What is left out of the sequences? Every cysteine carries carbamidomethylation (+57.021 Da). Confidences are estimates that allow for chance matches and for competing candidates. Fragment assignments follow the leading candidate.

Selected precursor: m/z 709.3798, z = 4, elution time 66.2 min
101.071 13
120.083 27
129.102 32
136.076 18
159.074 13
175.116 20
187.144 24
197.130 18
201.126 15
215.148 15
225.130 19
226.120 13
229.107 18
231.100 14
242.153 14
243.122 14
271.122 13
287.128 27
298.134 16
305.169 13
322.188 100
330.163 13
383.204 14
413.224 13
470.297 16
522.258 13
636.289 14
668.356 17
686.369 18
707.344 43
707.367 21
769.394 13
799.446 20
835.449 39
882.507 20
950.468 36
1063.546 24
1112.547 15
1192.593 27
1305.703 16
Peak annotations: y(1) at 175.116, y(2) at 322.188, y(6) at 707.344, y(7) at 835.449, y(8) at 950.468, y(9) at 1063.546, y(10) at 1192.593, y(11) at 1305.703, b(4) at 470.297, b(6) at 686.369, b(7) at 799.446, b(6)-H2O at 668.356, b(8)-H2O at 882.507, int. SA at 159.074, int. SEL at 330.163, imm Q at 101.071, imm F at 120.083
Suggested sequence: KLLDSELTETLSAQLELDKAAQDFR - high, 90%
Mass error: +6.8 ppm; Share of listed intensity explained: 54%; Backbone bonds with an ion: 11 of 24; From protein: Coiled-coil domain-containing protein 39 (Ccdc39, Q9D5Y1); Protein positions: 190-214; Taxon: Mus musculus; Measured neutral mass: 2833.490 Da; Residues the ladder does not order: K1-D4, S5-E6, T8-Q14, A20-D23

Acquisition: The sample material stems from Mus musculus. The digestion used trypsin. The instrument was TripleTOF 5600.